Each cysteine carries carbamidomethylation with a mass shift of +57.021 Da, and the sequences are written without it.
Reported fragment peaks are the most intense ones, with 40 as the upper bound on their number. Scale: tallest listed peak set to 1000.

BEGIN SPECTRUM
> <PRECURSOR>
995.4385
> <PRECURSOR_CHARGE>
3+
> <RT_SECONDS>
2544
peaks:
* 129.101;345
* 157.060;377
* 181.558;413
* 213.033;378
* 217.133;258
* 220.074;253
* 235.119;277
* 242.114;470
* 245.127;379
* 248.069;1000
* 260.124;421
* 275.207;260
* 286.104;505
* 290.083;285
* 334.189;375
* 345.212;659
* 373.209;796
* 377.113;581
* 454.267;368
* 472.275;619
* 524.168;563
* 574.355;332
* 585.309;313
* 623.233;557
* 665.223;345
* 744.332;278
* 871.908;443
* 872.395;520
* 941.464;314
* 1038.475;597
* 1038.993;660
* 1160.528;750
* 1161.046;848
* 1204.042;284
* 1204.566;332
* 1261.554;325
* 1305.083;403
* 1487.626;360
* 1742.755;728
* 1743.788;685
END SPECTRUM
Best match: SCESNSPFPVHPGTPECCTHEGLEKK - 0.90
Protein's organism: Bos taurus | Precursor neutral mass: 2983.294 Da | Residues the ladder does not order: S1-C2, S4-N5, P7-F8, P9-H11, P12-T14, P15-E16, C17-E21, G22-E24
Marked peaks:
248.069  b2
1160.528  y20 2+
1742.755  y15
1038.475  y18 2+
377.113  b3
871.908  y15 2+
334.189  internal PVH
665.223  b6
129.101  y1-H2O
574.355  y5
1261.554  y10
1204.042  y21 2+
744.332  y12 2+
275.207  y2
220.074  a2

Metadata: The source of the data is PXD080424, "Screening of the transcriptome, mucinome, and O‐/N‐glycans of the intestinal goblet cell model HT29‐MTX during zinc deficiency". Sample source (organism): Homo sapiens. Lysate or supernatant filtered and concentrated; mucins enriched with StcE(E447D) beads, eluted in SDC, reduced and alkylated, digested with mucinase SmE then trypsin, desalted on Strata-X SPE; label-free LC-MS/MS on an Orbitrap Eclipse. Peptides were produced with trypsin as the protease. The fragmentation method was HCD, and the measurements were made on Orbitrap Eclipse.